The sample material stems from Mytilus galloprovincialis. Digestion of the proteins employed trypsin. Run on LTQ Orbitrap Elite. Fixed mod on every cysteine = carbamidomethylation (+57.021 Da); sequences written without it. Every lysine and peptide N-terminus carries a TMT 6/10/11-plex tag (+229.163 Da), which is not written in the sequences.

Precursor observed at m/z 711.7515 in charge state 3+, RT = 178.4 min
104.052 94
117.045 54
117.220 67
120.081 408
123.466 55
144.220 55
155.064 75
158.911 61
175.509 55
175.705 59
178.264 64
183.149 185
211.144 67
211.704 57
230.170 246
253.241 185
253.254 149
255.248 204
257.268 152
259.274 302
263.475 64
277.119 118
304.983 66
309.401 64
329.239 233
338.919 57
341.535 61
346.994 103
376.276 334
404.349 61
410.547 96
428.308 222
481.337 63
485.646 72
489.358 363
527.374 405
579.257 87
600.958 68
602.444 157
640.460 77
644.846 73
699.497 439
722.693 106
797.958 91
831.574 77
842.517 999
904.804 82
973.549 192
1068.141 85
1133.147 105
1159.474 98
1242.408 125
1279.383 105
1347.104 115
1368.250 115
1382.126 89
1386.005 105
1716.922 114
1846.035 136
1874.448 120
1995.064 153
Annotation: 842.52: b6, 699.50: y4, 120.08: F immonium, 527.37: b3, 489.36: y2, 376.28: y1, 230.17: whole tag, 329.24: b1, 428.31: b2, 183.15: int. PL-CO, 602.44: y3, 277.12: int. FE, 104.05: M immonium, 640.46: b4, 211.14: int. PL
Potential peptides:
#1 VVVISDMFEGQPLIK (prob. 0.99)
Modifications: only the fixed ones; Formula: C93[13C]8H167N19[15N]2O26S; Calculated mass: 2132.2321 Da; Mass error: +0.3 ppm; Share of listed intensity explained: 49%; Bonds covered: 9 of 14; From protein: BolA protein (MGAL_10B017444, A0A8B6HJ40); Residues: 69-83; Measured neutral mass: 2132.233 Da; Residues whose order the peaks leave open: S5-D6, M7-Q11